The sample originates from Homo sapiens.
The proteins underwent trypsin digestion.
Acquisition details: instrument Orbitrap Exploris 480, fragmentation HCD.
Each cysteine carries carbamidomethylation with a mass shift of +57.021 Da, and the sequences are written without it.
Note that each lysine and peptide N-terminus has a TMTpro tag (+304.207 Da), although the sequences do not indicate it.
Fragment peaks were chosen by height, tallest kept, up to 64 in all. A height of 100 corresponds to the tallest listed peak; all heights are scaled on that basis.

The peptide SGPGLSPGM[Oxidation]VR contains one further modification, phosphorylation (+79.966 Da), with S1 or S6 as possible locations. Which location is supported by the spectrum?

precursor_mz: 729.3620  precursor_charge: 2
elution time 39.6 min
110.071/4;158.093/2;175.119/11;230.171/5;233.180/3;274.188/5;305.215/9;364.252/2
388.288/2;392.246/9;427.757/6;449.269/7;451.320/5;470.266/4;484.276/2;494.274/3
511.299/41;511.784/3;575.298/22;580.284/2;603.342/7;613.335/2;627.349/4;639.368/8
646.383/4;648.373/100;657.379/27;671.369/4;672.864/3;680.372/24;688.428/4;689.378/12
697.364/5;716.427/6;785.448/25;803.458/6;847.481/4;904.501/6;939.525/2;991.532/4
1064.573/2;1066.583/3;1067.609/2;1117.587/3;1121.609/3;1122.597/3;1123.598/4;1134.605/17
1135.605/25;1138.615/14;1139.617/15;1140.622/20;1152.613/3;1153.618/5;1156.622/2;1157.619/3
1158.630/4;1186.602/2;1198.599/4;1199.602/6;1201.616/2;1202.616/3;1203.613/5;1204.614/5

The site is S6, and the peptide is written SGPGLS[Phospho]PGM[Oxidation]VR. The observation of b1 at 392.246, b2 at 449.269 and b4 at 603.342 is consistent with S6 and inconsistent with S1.

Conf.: 99%
Peak annotations:
| m/z | ion |
|---|---|
| 511.30 | y5-CH4SO |
| 785.45 | b6-H3PO4 |
| 680.37 | p-H3PO4 2+ |
| 575.30 | y5 |
| 175.12 | y1 |
| 392.25 | b1 |
| 305.22 | whole tag |
| 603.34 | b4 |
| 449.27 | b2 |
| 716.43 | b5 |
| 697.36 | p-CH4SO 2+ |
| 274.19 | y2 |
| 688.43 | a5 |
| 158.09 | y1-NH3 |
| 939.53 | b8-H3PO4 |
| 364.25 | a1 |